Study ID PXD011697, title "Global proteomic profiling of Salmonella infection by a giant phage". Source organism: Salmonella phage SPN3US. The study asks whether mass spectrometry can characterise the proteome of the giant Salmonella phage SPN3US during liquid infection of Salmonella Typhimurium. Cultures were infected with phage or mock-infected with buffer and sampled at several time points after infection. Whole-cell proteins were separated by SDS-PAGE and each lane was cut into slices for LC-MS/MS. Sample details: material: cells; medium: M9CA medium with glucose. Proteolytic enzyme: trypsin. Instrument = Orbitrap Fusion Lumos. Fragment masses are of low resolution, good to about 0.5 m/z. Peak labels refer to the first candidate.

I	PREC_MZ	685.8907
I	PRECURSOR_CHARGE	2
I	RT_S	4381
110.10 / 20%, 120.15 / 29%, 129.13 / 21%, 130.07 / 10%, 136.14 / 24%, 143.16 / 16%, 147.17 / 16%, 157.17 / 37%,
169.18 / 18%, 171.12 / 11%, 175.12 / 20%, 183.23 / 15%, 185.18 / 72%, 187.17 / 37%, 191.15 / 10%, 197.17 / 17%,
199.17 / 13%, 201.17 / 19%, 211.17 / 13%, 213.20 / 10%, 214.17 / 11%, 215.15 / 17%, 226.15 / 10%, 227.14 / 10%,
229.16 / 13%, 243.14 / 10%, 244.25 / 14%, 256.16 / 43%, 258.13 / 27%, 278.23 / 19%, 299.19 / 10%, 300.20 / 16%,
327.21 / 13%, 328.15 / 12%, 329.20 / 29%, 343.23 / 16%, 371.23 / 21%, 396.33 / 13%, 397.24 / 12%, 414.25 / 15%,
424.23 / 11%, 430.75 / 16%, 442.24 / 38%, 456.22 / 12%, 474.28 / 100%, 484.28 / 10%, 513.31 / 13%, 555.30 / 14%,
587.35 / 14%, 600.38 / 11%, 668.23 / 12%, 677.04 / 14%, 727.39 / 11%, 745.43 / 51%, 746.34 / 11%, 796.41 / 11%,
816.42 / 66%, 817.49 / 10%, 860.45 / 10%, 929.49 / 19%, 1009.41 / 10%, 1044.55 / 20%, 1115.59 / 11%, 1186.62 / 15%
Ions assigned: y4 474.28, b2 185.18, y8 816.42, y7 745.43, b3 256.16, b5 442.24, a2 157.17, y1-H2O 129.13, y10 1044.55, y9 929.49, y2 278.23, y1 147.17, a5 414.25, y12 1186.62, prec-H2O++ 677.04, y5 587.35, b6 555.30, b4 327.21, y4-H2O or y9-H2O++ 456.22, b5-H2O 424.23, y7 M+1 746.34, y7-H2O 727.39, y11 1115.59, a4 299.19, y8 M+1 817.49
Peptide: IAAADIAGTLPVMK
Probability: 99%
Modified residues: none
Monoisotopic mass: 1369.7639 Da
Intensity explained: 52%
Bonds covered: 10 of 13
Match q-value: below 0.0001
Precursor neutral mass: 1369.767 Da